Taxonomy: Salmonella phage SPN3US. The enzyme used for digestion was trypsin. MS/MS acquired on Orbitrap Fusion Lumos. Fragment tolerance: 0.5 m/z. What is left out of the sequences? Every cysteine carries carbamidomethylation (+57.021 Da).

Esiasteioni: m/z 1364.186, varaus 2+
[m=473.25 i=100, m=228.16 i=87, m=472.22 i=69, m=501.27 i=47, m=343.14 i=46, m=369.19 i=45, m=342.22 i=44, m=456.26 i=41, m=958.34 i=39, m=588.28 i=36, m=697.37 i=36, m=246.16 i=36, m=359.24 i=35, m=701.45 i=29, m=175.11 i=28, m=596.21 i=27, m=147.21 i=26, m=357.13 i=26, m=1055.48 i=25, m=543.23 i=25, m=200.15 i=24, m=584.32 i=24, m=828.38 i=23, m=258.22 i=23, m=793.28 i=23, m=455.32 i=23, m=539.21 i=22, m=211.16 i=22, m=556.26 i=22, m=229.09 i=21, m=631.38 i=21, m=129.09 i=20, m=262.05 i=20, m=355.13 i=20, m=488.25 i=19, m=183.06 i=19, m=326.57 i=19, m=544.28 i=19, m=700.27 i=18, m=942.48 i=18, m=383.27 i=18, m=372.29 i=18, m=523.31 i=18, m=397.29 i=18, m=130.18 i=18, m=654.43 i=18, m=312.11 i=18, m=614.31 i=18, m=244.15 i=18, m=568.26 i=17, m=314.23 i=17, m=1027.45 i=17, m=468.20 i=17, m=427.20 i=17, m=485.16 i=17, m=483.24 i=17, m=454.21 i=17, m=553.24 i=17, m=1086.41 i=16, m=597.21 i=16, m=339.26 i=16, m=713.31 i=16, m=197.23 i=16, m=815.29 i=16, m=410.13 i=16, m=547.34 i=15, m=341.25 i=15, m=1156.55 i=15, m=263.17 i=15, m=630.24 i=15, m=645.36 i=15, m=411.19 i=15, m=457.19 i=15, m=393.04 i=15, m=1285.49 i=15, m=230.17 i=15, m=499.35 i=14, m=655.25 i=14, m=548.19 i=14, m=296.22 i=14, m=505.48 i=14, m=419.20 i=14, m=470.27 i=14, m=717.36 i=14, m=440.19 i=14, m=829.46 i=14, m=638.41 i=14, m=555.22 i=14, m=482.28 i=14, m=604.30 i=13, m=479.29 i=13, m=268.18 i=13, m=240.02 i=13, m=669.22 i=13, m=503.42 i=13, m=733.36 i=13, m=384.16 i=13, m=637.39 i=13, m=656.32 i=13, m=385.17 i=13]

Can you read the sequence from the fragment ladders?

Neutral mass 2726.357 Da (precursor m/z 1364.186, 2+).

y ions: C-terminus first, starting mass water plus a proton (19.018):
y1 147.21: +128.19 = K/Q
y2 246.16: +98.95 = V
y3 359.24: +113.08 = L/I
y4 473.25: +114.01 = N
y5 588.28: +115.03 = D
y6 701.45: +113.17 = L/I
y7 829.46: +128.01 = K/Q
y8 958.34: +128.88 = E
y9 1086.41: +128.07 = K/Q
From the end of the y ladder to the whole peptide (MH+): 1640.95 = residues left unassigned

b series, N-terminal residue first, counted from a proton (1.007):
b? 372.29: +371.28 = residues left unassigned
b? 501.27: +128.98 = E
b? 697.37: +196.10 = maybe P + V; order not shown
b? 828.38: +131.01 = M
b? 942.48: +114.10 = N
b? 1055.48: +113.00 = L/I
b? 1156.55: +101.07 = T

Across the two ladders, b 1156.55 to the complement of y 1086.41: 485.41 = residues left unassigned

Partial sequence: <gap 371.28>E<gap 196.10>MNLT<gap 485.41>(K/Q)E(K/Q)LDNLV(K/Q). Read L as L or I.

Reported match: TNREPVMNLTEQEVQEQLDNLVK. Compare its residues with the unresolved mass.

TNR accounts for the 371.28 gap (calc. 371.192).
PV accounts for the 196.10 gap (calc. 196.121).
EQEV accounts for the 485.41 gap (calc. 485.212).
Calculated mass 2726.355 Da; observed 2726.357 Da.

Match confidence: secure
Peaks accounted for: 473.25 y4; 228.16 y2-H2O; 501.27 b4; 342.22 y3-NH3; 456.26 y4-NH3; 958.34 y8; 588.28 y5; 697.37 b6; 246.16 y2; 359.24 y3; 701.45 y6; 147.21 y1; 1055.48 b9; 828.38 b7; 455.32 y4-H2O; 129.09 y1-H2O; 355.13 b3-NH3; 942.48 b8; 372.29 b3; 1027.45 a9; 483.24 b4-H2O; 1086.41 y9; 341.25 y3-H2O; 1156.55 b10; 457.19 y4-NH3+i; 829.46 y7